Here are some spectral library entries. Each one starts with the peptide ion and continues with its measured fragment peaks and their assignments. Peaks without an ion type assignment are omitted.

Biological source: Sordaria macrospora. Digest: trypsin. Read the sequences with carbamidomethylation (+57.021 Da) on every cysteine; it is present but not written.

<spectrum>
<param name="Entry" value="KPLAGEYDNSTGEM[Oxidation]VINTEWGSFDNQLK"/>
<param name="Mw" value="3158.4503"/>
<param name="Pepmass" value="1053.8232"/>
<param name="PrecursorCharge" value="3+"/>
<peak_mz>334.107 410.278 502.298 596.337 617.327 681.809 759.397 764.393 851.423 852.414 874.430 908.446 988.476 1075.518 1076.502 1077.490 1094.524 1176.557 1205.546 1223.571 1324.616 1362.613 1420.667 1421.641 1438.658 1491.641 1509.643 1534.733 1551.739 1608.699 1721.779</peak_mz>
<h>13 8 18 7 15 10 8 21 18 7 12 98 12 16 9 8 100 18 12 44 43 30 11 39 93 30 52 10 34 27 9</h>
<label>"int(GEM[Oxidation])" "b4" "y4" "b6" "y5" "b13^2" "b7" "y6" "y7" "b16-H2O^2" "b8" "y8" "b9" "b10" "y9-H2O" "y9-NH3" "y9" "b11" "y10-H2O" "y10" "y11" "b13" "y12-H2O" "y12-NH3" "y12" "b14-H2O" "b14" "y13-NH3" "y13" "b15" "b16"</label>
</spectrum>
Confidence: 0.99

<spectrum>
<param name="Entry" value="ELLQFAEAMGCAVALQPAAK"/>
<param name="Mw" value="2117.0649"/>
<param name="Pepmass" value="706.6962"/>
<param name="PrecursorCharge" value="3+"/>
<peak_mz>169.097 171.112 201.087 215.139 218.150 225.124 240.134 242.150 243.133 289.097 289.187 313.187 338.206 355.233 386.239 466.268 484.276 497.273 514.298 613.338 627.381 631.343 684.369 698.419 702.380 797.489 813.420 831.431 868.525 884.445 902.459 1028.546 1033.500 1085.573</peak_mz>
<h>4 6 4 11 8 4 7 14 10 6 4 5 7 4 100 6 4 16 11 10 40 6 7 93 8 47 4 11 27 9 36 6 11 17</h>
<label>"int(PA)" "int(AV)" "int(AE)" "a2" "y2" "b2-H2O" "int(PAA)" "int(LQ)" "b2" "int(GCA)" "y3" "int(ALQ)" "b3-H2O" "int(LLQ)" "y4" "b4-H2O" "b4" "y5-NH3" "y5" "b5-H2O" "y6" "b5" "b6-H2O" "y7" "b6" "y8" "b7-H2O" "b7" "y9" "b8-H2O" "b8" "y10" "b9" "y11"</label>
</spectrum>
Confidence: 0.99

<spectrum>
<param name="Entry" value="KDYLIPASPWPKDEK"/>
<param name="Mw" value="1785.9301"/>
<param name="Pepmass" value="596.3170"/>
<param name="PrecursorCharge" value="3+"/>
<peak_mz>129.102 136.076 147.113 159.091 169.097 226.118 226.155 244.129 258.145 276.155 277.154 279.097 284.139 341.181 391.181 407.191 450.236 503.251 520.275 598.318 605.364 616.330 624.313 633.359 801.453 802.409 870.469 888.478 899.461 986.492 1057.529 1154.580</peak_mz>
<h>35 8 6 6 11 7 11 12 24 25 6 12 15 13 8 6 9 6 17 10 15 100 6 69 14 18 15 21 44 16 8 47</h>
<label>"y1-H2O" "imm Y" "y1" "imm W" "int(PA)" "b2-H2O" "int(PK)" "b2" "y2-H2O" "y2" "int(YL)" "int(DY)" "int(PW)" "int(PKD)" "y3" "b3" "y7^2" "b4-NH3" "b4" "y5-H2O" "a5" "y5" "int(PWPKD)" "b5" "b7" "y6" "b8-H2O" "b8" "y7" "y8" "y9" "y10"</label>
</spectrum>
Confidence: 0.99

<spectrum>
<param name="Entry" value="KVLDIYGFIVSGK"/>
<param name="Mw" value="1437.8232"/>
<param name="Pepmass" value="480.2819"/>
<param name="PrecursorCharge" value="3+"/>
<peak_mz>120.081 129.102 130.086 136.075 147.113 177.102 185.164 186.123 200.175 204.134 205.096 213.160 233.165 261.159 273.157 291.166 313.260 318.181 328.187 341.254 342.203 372.223 390.233 417.249 438.269 456.281 503.318 541.371 551.355 569.365 650.385 707.408 761.452 789.451 870.471 908.518 936.517</peak_mz>
<h>39 13 3 100 8 10 4 3 3 13 5 3 8 4 4 43 3 10 3 5 4 3 48 3 6 15 28 10 5 47 12 49 3 15 5 2 10</h>
<label>"imm F" "y1-H2O" "y1-NH3" "imm Y" "y1" "int(GF-CO)" "int(VL-CO)" "y2-H2O" "a2" "y2" "int(GF)" "int(VL)" "int(FI-CO)" "int(FI)" "y3-H2O" "y3" "a3" "int(GFI)" "int(VLD)" "b3" "int(LDI)" "y4-H2O" "y4" "int(GFIV)" "b4-H2O" "b4" "y5" "a5" "b5-H2O" "b5" "y6" "y7" "a7" "b7" "y8" "a8" "b8"</label>
</spectrum>
Confidence: 0.99